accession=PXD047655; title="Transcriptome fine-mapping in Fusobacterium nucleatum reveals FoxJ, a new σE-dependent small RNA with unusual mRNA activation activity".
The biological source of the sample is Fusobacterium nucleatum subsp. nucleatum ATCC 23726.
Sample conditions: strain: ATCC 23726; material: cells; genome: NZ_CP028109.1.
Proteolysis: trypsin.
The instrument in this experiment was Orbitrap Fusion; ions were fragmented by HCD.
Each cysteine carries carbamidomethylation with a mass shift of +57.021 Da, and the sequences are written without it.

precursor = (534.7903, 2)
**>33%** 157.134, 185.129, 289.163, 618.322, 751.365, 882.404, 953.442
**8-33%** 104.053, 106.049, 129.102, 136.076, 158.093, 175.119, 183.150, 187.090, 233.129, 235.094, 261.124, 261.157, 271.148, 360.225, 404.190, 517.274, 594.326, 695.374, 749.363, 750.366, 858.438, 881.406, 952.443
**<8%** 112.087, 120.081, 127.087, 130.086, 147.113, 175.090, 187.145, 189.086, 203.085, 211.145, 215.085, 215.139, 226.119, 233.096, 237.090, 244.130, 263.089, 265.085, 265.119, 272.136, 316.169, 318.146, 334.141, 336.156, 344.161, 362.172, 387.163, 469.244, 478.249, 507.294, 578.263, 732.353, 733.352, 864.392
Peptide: LPYTSFVNK (confidence 90%)
Chemical formula: C51H77N11O14; Monoisotopic mass: 1067.5651 Da; Precursor error: +0.8 ppm; Share of listed intensity explained: 16%; Bonds covered: 8 of 8; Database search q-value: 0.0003; Protein's organism: Fusobacterium nucleatum; Order not shown by the fragments: none
Labelled peaks: [(147.113, "y1"), (261.157, "y2"), (360.225, "y3"), (507.294, "y4"), (594.326, "y5"), (695.374, "y6"), (858.438, "y7"), (478.249, "y8^2"), (211.145, "b2"), (129.102, "y1-H2O"), (130.086, "y1-NH3"), (244.130, "y2-NH3"), (469.244, "y8-H2O^2"), (183.150, "a2"), (120.081, "imm(F)"), (136.076, "imm(Y)")]